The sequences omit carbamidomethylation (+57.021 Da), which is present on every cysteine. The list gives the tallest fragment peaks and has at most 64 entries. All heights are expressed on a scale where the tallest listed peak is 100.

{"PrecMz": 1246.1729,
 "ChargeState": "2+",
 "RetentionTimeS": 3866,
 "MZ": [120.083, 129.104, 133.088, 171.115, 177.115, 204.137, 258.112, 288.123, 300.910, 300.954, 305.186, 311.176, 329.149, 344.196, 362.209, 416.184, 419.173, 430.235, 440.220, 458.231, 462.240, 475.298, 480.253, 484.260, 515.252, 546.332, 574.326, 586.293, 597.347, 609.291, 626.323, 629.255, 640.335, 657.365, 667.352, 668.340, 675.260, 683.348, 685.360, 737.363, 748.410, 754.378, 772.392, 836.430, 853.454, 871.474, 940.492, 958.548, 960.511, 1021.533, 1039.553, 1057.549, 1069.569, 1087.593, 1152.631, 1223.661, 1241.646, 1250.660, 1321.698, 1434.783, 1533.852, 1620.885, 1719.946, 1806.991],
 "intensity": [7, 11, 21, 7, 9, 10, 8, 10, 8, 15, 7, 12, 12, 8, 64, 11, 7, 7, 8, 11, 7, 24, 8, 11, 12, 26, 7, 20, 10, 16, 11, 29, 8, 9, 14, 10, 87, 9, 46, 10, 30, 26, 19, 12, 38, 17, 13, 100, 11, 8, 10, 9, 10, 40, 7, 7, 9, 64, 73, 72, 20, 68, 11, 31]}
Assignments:
204.137  y2+
305.186  y3+
362.209  y4+
475.298  y5+
546.332  y6+
748.410  y7+
958.548  y9+
1087.593  y10+
1250.660  y11+
1321.698  y12+
1434.783  y13+
1533.852  y14+
1620.885  y15+
1719.946  y16+
1806.991  y17+
171.115  b2+
458.231  b5+
586.293  b6+
685.360  b7+
772.392  b8+
129.104  y1-H2O+
344.196  y4-H2O+
311.176  b4-H2O+
440.220  b5-H2O+
667.352  b7-H2O+
668.340  b7-NH3+
754.378  b8-H2O+
853.454  b9-H2O+
940.492  b10-H2O+
1039.553  b11-H2O+
1152.631  b12-H2O+
430.235  a5+
657.365  a7+
258.112  int. EQ
288.123  int. SAE
329.149  int. AEQ
416.184  int. SAEQ
484.260  int. PIW(+15.99)A
597.347  int. PIW(+15.99)AI
Best hit: GLSAEQVSVSVLAYEPIW(+15.99)AIGTGK (prob. 90%)
Mass error: +12.3 ppm | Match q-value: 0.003 | Source protein: Triosephosphate isomerase (tpiA, A0A2R7ZY68) | Location: 153-176 | Taxon: Carnobacterium divergens | Measured neutral mass: 2490.331 Da | Order not fixed by the main ion series: G1-L2, S3-E5, P16-I17, G23-K24

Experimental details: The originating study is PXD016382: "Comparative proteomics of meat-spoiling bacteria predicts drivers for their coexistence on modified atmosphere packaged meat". Experimental condition: material: bacterial cells; medium: meat simulation medium; time: exponential growth phase. The protein sample was treated with trypsin for digestion. Note that the data were acquired on Q Exactive HF-X with HCD fragmentation.